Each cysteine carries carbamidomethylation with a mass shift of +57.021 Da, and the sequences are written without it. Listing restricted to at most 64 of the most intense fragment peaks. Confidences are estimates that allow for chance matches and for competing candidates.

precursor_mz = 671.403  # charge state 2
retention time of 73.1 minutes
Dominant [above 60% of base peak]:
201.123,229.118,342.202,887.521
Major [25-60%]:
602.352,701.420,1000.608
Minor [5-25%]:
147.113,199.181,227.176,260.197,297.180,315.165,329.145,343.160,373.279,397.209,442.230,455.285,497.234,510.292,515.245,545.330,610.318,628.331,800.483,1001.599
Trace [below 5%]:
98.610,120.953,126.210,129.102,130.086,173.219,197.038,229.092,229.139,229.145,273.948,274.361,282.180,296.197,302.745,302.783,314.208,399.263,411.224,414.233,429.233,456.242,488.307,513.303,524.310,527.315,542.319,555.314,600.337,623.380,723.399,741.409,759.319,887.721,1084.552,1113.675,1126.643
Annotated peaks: {"129.102": "y1-H2O+", "130.086": "y1-NH3+", "147.113": "y1+", "199.181": "int LL-CO", "201.123": "a2+", "227.176": "int LL", "229.118": "b2+", "260.197": "y2+", "314.208": "a3+", "329.145": "int VGGD", "342.202": "b3+", "343.160": "int GGDI", "373.279": "y3+", "399.263": "int ISVV", "455.285": "b4+", "488.307": "y4+", "524.310": "b5-H2O+", "527.315": "y5-H2O+", "542.319": "b5+", "545.330": "y5+", "602.352": "y6+", "623.380": "b6-H2O+", "701.420": "y7+", "800.483": "y8+", "887.521": "y9+", "1000.608": "y10+"}
First choice: DLLISVVGGDIIK
P(correct): 0.99
Mods: none | Elemental formula: C61H108N14O19 | Monoisotopic mass: 1340.7915 Da | Intensity explained: 78% | Backbone bonds with an ion: 11 of 12 | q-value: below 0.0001 | Neutral mass: 1340.791 Da

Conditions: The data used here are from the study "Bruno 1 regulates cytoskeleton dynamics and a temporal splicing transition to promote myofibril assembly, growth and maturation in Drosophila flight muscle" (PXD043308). Species sampled: Drosophila melanogaster. Conditions of this sample: material: flight muscle. Digestion enzyme: trypsin. The fragmentation method was HCD, and the measurements were made on Q Exactive HF.